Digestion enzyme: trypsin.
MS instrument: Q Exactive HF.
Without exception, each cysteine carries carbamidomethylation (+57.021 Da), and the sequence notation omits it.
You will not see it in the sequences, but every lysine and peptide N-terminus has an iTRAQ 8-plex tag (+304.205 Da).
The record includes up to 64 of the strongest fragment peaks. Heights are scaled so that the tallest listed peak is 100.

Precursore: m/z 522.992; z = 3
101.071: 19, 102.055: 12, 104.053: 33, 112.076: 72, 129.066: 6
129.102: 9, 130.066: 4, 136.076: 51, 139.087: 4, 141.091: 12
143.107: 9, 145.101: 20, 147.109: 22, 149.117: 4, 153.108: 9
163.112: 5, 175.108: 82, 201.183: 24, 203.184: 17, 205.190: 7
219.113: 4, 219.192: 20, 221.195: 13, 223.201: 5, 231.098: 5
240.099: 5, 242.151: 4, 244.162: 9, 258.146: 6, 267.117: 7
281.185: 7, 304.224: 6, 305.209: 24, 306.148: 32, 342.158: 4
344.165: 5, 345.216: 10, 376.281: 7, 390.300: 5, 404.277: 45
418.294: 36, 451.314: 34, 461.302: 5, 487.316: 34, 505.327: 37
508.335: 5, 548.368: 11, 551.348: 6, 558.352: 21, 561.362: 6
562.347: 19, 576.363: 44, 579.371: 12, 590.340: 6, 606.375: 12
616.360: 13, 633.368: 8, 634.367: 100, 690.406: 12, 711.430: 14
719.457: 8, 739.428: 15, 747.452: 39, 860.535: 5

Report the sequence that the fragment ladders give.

In neutral form, the 3+ precursor at m/z 522.992 has a mass of 1565.954 Da.

The b ions, taken from the N-terminus, build up from a proton (1.007):
b1 404.277: +403.270 = V with the terminal +304.21
b2 505.327: +101.050 = T
b3 634.367: +129.040 = E
b4 747.452: +113.085 = L/I
b5 860.535: +113.083 = L/I
Gap from the last b ion to MH+ - H2O: 688.42 = unidentified residues

From these steps alone: VTELL{688.42}. Each L may be isoleucine.

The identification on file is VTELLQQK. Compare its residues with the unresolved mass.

688.42 Da is QQK(itraq8), whose residues add up to 688.417.
The peptide's calculated mass is 1565.960 Da.

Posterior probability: 99%
Matched peaks:
101.07	immonium Q
102.06	immonium E
305.21	cleaved tag
376.28	a1
404.28	b1
451.31	y1
487.32	b2-H2O
505.33	b2
561.36	y2-H2O
562.35	y2-NH3
579.37	y2
606.38	a3
616.36	b3-H2O
634.37	b3
690.41	y3-NH3
719.46	a4
747.45	b4
860.54	b5